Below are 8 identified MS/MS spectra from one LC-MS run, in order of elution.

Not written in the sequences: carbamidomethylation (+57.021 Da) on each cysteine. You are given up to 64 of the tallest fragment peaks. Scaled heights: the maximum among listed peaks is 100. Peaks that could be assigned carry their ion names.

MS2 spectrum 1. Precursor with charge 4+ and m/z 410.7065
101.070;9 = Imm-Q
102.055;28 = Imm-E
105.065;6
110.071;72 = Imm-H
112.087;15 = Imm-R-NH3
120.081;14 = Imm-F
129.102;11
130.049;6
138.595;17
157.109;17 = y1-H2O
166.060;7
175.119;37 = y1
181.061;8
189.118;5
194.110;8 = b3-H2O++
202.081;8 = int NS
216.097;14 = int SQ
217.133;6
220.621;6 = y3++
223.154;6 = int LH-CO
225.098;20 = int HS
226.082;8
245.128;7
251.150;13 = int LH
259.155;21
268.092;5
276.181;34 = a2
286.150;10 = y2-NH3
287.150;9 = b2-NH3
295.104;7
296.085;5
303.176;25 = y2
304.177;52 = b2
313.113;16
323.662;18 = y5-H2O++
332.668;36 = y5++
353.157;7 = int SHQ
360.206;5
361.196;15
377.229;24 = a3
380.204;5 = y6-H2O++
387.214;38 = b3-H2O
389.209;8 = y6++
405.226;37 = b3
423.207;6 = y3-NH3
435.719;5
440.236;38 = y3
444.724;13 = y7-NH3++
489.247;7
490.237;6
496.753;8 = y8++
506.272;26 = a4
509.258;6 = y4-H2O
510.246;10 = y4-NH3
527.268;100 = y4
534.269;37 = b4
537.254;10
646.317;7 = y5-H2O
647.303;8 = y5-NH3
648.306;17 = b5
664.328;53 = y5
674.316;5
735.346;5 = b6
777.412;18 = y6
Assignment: RFTENSQLHSHQR
Confidence in the match: confident
Neutral mass: 1638.797 Da

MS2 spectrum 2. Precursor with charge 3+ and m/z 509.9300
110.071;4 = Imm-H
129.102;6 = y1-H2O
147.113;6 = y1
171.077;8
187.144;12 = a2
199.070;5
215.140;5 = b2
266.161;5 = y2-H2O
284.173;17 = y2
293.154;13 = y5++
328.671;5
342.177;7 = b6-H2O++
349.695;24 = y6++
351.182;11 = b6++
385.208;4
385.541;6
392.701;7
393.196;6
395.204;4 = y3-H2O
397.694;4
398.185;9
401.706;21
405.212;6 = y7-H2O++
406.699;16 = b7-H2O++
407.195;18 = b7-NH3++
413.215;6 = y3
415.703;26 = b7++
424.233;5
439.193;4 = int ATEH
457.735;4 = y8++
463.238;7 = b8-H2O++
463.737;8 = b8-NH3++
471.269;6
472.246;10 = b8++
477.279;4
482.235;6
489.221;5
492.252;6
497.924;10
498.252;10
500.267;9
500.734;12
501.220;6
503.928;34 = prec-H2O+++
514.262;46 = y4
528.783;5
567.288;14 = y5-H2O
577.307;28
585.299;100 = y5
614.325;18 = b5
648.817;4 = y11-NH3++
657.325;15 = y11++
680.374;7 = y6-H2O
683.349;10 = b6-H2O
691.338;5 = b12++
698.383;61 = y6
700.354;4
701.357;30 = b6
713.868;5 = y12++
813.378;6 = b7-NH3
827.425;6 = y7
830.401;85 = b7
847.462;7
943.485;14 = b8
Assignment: TLRENSELATEHK
Confidence in the match: confident
Neutral mass: 1526.768 Da

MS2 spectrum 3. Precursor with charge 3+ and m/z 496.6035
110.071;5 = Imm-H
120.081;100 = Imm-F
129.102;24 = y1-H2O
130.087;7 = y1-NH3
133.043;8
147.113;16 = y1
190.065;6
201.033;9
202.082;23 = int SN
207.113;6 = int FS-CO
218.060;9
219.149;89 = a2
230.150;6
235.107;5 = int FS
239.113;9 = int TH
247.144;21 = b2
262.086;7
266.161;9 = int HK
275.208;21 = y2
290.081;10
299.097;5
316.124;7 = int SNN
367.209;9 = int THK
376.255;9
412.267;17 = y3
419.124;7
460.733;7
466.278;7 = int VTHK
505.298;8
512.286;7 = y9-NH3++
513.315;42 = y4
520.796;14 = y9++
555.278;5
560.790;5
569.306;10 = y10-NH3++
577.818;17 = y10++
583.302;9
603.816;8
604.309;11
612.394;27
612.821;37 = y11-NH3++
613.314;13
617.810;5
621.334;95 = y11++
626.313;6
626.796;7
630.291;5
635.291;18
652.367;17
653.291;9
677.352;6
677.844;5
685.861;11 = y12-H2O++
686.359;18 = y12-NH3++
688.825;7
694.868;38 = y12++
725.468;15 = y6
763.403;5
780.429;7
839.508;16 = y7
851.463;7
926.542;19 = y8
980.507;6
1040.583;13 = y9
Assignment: VFSNNSNLVTHKK
Confidence in the match: confident
Neutral mass: 1486.789 Da

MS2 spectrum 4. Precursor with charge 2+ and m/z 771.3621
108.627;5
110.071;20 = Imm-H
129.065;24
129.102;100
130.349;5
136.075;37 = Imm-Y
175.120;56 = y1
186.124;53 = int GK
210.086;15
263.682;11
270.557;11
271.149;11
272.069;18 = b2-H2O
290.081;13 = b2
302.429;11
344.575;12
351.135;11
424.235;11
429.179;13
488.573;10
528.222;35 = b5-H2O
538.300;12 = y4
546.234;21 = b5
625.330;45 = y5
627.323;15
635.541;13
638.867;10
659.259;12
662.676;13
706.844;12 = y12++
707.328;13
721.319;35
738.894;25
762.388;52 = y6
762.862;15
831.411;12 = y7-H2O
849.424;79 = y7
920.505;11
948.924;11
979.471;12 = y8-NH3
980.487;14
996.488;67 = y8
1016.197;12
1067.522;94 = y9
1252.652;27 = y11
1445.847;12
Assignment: ECGKAFSHSSYLR
Confidence in the match: confident
Neutral mass: 1540.710 Da

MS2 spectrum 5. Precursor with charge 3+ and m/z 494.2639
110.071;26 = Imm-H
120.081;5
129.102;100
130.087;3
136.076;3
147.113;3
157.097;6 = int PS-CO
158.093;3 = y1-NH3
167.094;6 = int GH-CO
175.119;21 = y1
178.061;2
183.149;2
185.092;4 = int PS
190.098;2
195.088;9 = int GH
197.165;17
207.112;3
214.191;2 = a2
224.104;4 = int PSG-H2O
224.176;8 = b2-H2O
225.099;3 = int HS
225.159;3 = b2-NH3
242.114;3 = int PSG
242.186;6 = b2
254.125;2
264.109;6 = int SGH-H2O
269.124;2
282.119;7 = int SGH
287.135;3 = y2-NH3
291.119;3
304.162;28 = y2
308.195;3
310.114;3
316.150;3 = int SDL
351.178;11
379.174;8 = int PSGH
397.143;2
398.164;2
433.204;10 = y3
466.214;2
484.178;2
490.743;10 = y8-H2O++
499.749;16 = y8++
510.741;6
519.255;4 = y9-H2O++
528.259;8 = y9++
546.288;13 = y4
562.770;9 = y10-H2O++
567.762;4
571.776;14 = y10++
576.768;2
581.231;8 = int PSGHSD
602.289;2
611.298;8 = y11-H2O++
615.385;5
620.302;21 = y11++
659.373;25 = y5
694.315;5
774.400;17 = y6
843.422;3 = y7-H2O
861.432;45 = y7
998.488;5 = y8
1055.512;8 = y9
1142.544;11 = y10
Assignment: KLPSGHSDLLEER
Confidence in the match: confident
Neutral mass: 1479.770 Da

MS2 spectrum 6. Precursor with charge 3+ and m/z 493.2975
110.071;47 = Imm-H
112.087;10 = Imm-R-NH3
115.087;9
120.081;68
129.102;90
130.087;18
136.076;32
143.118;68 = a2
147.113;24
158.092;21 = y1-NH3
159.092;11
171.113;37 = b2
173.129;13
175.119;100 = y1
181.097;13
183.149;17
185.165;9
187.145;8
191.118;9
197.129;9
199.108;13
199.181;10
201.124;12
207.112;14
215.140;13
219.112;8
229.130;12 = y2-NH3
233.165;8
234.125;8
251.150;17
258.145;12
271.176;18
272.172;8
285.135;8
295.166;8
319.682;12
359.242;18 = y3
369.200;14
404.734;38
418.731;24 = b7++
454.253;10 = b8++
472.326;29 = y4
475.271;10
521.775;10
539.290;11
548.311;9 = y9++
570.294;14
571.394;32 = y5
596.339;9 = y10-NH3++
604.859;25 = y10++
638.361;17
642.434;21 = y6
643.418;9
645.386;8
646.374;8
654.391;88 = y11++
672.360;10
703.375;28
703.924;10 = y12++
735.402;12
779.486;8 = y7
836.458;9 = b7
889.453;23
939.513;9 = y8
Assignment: AVVLRCHAVLLAR
Confidence in the match: confident
Neutral mass: 1476.871 Da

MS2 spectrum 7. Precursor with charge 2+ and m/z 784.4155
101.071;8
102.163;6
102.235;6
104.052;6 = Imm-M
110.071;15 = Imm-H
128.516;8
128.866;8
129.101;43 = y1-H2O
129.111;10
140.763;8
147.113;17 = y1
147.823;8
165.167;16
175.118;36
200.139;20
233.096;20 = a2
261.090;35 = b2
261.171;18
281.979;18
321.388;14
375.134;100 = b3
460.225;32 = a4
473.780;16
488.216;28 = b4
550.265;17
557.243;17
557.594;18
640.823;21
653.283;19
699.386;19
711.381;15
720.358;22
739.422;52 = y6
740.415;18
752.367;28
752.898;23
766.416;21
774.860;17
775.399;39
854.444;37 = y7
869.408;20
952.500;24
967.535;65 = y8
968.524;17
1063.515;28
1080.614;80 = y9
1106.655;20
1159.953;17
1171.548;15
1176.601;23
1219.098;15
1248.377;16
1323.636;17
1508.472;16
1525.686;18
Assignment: MENILLDERGHLK
Confidence in the match: confident
Neutral mass: 1566.816 Da

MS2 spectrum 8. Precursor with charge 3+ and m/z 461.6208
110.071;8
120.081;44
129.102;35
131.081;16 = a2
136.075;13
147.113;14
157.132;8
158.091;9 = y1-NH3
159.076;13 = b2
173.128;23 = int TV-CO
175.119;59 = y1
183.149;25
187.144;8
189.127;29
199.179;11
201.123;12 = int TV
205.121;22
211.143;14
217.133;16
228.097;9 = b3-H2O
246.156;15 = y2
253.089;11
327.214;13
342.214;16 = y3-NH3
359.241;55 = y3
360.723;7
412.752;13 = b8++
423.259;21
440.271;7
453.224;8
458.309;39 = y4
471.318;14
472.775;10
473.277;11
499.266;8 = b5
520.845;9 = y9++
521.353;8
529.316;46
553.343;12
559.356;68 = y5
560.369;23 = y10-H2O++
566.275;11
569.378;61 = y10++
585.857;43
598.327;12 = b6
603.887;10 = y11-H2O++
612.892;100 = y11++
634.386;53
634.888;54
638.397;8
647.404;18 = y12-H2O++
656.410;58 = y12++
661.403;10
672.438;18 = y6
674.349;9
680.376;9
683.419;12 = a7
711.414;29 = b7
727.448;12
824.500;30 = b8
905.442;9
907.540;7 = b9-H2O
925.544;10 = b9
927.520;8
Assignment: ASSPRVLLTVLAR
Confidence in the match: confident
Neutral mass: 1381.841 Da

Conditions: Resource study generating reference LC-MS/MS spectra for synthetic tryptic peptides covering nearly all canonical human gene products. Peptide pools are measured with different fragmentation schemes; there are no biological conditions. The sample: run type: standard. Fragmentation = HCD. The sample consists of synthetic peptides.